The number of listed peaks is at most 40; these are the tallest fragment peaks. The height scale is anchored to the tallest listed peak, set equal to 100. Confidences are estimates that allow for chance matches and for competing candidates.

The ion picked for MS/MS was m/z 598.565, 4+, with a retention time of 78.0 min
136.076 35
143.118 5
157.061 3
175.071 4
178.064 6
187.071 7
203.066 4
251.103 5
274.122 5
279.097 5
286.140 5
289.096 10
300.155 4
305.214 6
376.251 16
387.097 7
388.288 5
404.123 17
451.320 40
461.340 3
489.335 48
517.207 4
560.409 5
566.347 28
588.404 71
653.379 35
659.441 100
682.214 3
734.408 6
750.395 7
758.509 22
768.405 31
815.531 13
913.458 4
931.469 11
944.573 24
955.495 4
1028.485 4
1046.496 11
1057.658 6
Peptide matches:
#1 [TMTpro]-ALVAVGEIC[Carbamidomethyl]QDYDSDK[TMTpro] 0.99
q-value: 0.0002; From protein: Copine 4 (Cpne4, A0ABK0LVU1); Position in protein: 359-374; Taxon: Rattus norvegicus
What each peak is: b4 (659.441), b3 (588.404), b2 (489.335), y1 (451.320), y3 (653.379), Y immonium (136.076), y4 (768.405), y2 (566.347), b7 (944.573), b5 (758.509), int(C[Carbamidomethyl]QD) (404.123), b1 (376.251), b6 (815.531), y6 (1046.496), y5 (931.469), int(C[Carbamidomethyl]Q) (289.096), y4-H2O (750.395), int(GE) (187.071), b8 (1057.658), whole tag (305.214), int(DY-CO) (251.103), int(VGE) (286.140), int(IC[Carbamidomethyl]) (274.122), a3 (560.409), int(DY) (279.097), y5-H2O (913.458), int(DS-CO) (175.071), int(DS) (203.066), int(GEI) (300.155), int(IC[Carbamidomethyl]QD) (517.207), y6-H2O (1028.485), a2 (461.340)

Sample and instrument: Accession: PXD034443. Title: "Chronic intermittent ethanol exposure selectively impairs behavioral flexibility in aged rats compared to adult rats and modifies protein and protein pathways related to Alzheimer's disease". The sample analysed here came from Rattus norvegicus. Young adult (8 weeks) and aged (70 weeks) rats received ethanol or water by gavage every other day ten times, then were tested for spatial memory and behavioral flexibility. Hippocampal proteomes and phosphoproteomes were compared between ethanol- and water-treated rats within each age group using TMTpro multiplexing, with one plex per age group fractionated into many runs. Recorded for this sample: material: hippocampus; time: aged (70 weeks old at start); tmt mix: ethanol gavage and water gavage rats; fraction: 22. Digestion enzyme: trypsin. MS instrument: Q Exactive HF.